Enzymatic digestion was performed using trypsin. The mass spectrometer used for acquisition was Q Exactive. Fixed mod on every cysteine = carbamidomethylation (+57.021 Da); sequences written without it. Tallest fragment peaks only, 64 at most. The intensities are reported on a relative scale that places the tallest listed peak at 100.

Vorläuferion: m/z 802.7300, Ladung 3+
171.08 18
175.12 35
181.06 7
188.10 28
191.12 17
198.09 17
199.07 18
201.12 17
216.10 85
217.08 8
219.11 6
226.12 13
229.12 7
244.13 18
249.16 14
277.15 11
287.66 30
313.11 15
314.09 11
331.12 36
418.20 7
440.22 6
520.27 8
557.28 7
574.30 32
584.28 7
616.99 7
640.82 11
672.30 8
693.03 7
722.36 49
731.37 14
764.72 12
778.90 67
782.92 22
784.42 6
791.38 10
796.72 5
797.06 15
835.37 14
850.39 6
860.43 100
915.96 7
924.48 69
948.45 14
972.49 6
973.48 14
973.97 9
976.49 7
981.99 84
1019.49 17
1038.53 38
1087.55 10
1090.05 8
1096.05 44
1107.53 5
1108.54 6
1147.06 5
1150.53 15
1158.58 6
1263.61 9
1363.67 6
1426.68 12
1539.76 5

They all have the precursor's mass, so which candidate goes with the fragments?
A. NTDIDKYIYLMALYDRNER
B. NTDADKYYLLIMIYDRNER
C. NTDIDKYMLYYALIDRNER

(A)
Matched b and y ions per candidate: 16 for A, 8 for B and 13 for C.

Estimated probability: 0.99
Peak assignments:
175.12: y1
418.20: y3
574.30: y4
287.66: y4²⁺
584.28: y9²⁺
640.82: y10²⁺
722.36: y11²⁺
778.90: y12²⁺
860.43: y13²⁺
924.48: y14²⁺
981.99: y15²⁺
1038.53: y16²⁺
1096.05: y17²⁺
764.72: y18³⁺
216.10: b2
331.12: b3
850.39: b7
557.28: y4-NH3
672.30: y5-NH3
835.37: y6-NH3
948.45: y7-NH3
1019.49: y8-NH3
1150.53: y9-NH3
1263.61: y10-NH3
1426.68: y11-NH3
1539.76: y12-NH3
915.96: y14-NH3²⁺
973.48: y15-NH3²⁺
198.09: b2-H2O
199.07: b2-NH3
313.11: b3-H2O
314.09: b3-NH3
1108.54: b9-H2O
1107.53: b18-H2O²⁺
188.10: a2
796.72: prec-H2O³⁺
797.06: prec-NH3³⁺
201.12: internal DI-CO
217.08: internal TD
229.12: internal DI
244.13: internal DK
249.16: internal YI-CO
277.15: internal YI
440.22: internal YIY
520.27: internal IDKY